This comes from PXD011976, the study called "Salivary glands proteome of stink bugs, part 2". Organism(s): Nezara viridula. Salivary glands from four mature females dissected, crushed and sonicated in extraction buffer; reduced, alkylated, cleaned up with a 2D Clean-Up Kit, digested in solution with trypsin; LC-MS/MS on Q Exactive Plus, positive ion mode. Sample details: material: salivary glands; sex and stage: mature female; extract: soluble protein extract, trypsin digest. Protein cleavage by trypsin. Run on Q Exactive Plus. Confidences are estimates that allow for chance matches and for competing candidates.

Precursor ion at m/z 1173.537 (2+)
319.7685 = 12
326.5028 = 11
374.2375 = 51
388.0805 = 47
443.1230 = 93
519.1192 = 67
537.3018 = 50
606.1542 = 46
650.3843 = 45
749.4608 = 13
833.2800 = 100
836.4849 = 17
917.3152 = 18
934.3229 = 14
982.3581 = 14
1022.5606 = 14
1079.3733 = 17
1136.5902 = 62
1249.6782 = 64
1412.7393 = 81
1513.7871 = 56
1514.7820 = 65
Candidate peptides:
* C[+39.9949]EDMSNLTYLNDASVLYNLK: fair
Neutral mass: 2345.059 Da
Fragment ions: 374.24 -> y3, 537.30 -> y4, 650.38 -> y5, 749.46 -> y6, 836.48 -> y7, 1022.56 -> y9, 1136.59 -> y10, 1249.68 -> y11, 1412.74 -> y12, 1513.79 -> y13, 388.08 -> b3, 519.12 -> b4, 606.15 -> b5, 833.28 -> b7, 934.32 -> b8, 1079.37 -> b9-H2O, 1514.78 -> y13 iso1